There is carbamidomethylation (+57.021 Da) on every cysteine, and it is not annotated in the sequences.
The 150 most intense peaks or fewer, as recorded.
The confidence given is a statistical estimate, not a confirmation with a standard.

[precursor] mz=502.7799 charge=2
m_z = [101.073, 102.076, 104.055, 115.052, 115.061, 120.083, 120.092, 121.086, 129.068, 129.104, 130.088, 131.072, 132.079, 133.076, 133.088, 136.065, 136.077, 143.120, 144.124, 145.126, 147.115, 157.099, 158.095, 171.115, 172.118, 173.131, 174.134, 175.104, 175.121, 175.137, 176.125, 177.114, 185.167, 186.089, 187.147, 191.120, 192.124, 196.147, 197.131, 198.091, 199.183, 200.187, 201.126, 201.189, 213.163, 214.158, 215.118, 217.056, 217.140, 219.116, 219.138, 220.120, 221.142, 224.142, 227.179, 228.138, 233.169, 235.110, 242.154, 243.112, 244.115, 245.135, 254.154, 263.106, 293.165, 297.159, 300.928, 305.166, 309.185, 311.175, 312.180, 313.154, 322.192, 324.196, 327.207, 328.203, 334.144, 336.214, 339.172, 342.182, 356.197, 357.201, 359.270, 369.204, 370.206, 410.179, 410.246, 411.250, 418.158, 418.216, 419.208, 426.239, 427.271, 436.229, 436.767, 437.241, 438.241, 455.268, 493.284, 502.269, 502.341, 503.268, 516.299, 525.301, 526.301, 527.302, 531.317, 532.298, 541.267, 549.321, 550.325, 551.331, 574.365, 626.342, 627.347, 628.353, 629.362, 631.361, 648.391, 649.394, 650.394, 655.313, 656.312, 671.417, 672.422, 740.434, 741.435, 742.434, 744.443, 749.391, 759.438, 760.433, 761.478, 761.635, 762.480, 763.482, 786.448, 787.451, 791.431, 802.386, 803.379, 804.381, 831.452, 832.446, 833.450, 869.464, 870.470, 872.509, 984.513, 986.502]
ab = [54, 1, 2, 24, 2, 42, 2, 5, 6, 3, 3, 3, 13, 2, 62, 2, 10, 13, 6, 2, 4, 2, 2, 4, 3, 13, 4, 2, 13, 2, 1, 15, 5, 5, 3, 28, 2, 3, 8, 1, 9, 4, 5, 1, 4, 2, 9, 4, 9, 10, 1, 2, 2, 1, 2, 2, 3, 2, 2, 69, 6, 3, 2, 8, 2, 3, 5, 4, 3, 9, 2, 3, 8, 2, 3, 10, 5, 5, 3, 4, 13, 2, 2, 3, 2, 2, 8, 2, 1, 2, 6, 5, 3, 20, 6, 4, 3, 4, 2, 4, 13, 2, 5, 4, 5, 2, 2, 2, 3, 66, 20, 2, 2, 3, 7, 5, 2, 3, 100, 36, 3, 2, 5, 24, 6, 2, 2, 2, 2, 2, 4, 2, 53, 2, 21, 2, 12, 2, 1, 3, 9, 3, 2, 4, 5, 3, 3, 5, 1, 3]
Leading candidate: AFDPSQLVK (0.90)
Mods: none
Molecular formula: C46H73N11O14
Calculated mass: 1003.5338 Da
Precursor error: +11.3 ppm
Matched intensity: 18%
Cleavages seen: 5 of 8
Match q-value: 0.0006
Source protein: Exodeoxyribonuclease 7 large subunit (xseA, A0AAW9K1D2)
Taxon: Carnobacterium maltaromaticum
Measured neutral mass: 1003.545 Da
Stretches of unproven order: A1-F2, S5-Q6, L7-V8
Fragment annotation: imm. Q 101.073; imm. Q M+1 102.076; imm. F 120.083; imm. F M+1 121.086; y1-H2O 129.104; y1-NH3 130.088; y1 147.115; a2 191.120; a2 M+1 192.124; b2 219.116; b2 M+1 220.120; y6-H2O²⁺ 327.207; b3 334.144; y6²⁺ 336.214; y3 359.270; y5 574.365; y6 671.417; y6 M+1 672.422; y7 786.448; y7 M+1 787.451

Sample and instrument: Sample details: material: bacterial cells; medium: meat simulation medium; time: exponential growth phase. Peptides were produced with trypsin as the protease. Measured on Q Exactive HF-X (HCD).